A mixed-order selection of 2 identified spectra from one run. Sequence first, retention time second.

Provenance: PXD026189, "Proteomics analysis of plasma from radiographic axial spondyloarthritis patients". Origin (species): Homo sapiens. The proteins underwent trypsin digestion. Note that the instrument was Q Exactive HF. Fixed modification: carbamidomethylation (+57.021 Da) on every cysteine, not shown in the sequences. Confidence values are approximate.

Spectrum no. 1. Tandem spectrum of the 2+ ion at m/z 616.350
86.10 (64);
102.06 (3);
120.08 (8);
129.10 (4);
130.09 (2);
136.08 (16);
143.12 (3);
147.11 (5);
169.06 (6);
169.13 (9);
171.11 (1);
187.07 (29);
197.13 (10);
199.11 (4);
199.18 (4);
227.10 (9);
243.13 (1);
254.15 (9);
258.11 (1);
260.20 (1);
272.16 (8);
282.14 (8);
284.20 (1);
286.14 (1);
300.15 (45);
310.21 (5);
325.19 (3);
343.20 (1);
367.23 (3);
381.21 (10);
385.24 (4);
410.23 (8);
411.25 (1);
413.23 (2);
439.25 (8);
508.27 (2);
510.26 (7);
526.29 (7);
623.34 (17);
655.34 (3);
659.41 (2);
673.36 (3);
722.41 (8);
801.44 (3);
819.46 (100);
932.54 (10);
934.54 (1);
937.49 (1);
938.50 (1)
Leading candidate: Q(deam)GLLPVLESFK
P(correct): 98%
Peak labels:
y1 147.11
y3 381.21
y4 510.26
y5 623.34
y6 722.41
y7 819.46
y7++ 410.23
y8 932.54
b2 187.07
b3 300.15
y1-H2O 129.10
y1-NH3 130.09
y7-H2O 801.44
b2-H2O 169.06
b3-H2O 282.14
a1 102.06
a3 272.16
internal GL-CO 143.12
internal PV-CO 169.13
internal GL 171.11
internal PV 197.13
internal LE 243.13
internal GLL 284.20
internal LPV 310.21
internal PVLE 439.25
internal PVLESF 673.36
L/I immonium 86.10
F immonium 120.08
Eluted at 83.2 min

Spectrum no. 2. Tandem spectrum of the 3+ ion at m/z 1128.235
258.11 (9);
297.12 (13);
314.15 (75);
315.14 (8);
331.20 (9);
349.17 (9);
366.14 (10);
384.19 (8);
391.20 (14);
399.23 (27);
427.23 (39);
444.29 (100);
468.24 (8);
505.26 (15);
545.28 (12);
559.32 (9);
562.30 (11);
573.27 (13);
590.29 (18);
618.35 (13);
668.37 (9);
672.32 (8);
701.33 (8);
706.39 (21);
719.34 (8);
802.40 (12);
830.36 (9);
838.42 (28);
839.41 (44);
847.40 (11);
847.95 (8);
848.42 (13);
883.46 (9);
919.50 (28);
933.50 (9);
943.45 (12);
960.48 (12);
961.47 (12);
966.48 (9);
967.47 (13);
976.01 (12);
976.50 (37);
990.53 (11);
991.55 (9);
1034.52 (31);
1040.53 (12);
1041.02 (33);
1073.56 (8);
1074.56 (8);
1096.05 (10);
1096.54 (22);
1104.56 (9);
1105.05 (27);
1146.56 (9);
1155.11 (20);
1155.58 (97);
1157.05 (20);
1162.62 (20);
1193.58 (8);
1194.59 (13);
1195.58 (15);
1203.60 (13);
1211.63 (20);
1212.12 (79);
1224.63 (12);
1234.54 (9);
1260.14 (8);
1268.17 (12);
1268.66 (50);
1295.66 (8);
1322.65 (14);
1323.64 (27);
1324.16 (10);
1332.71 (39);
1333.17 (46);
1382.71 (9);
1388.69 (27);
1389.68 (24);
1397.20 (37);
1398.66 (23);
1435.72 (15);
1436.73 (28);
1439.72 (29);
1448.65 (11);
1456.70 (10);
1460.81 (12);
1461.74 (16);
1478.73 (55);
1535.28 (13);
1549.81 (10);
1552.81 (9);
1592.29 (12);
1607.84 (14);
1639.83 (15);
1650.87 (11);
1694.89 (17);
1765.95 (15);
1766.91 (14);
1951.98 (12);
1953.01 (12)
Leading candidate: AQNLYQELLTQEGQ(deam)ASFQGLKDNVFDGLVR
P(correct): 85%
Not ruled out: AQNLYQELLTQ(deam)EGQASFQGLKDNVFDGLVR [10%]
The doubt is over which residue is modified.
Peak labels (best match):
y4 444.29
y5 559.32
y6 706.39
y8 919.50
y9 1034.52
y10 1162.62
y12 1332.71
y14 1607.84
y15 1694.89
y15++ 847.95
y16 1765.95
y16++ 883.46
y18 1951.98
y18++ 976.50
y19++ 1041.02
y20++ 1105.05
y21++ 1155.58
y22++ 1212.12
y23++ 1268.66
y24++ 1333.17
y25++ 1397.20
y26++ 1478.73
y27++ 1535.28
y28++ 1592.29
b3 314.15
b4 427.23
b5 590.29
b7 847.40
b8 960.48
b9 1073.56
y20-H2O++ 1096.05
y20-NH3++ 1096.54
y21-H2O++ 1146.56
y22-NH3++ 1203.60
y23-NH3++ 1260.14
y24-H2O++ 1324.16
y25-NH3++ 1388.69
b3-NH3 297.12
b5-NH3 573.27
b6-NH3 701.33
b7-NH3 830.36
b8-NH3 943.45
a4 399.23
a5 562.30
internal QE 258.11
internal NLY 391.20
b9 iso1 1074.56
Eluted at 86.0 min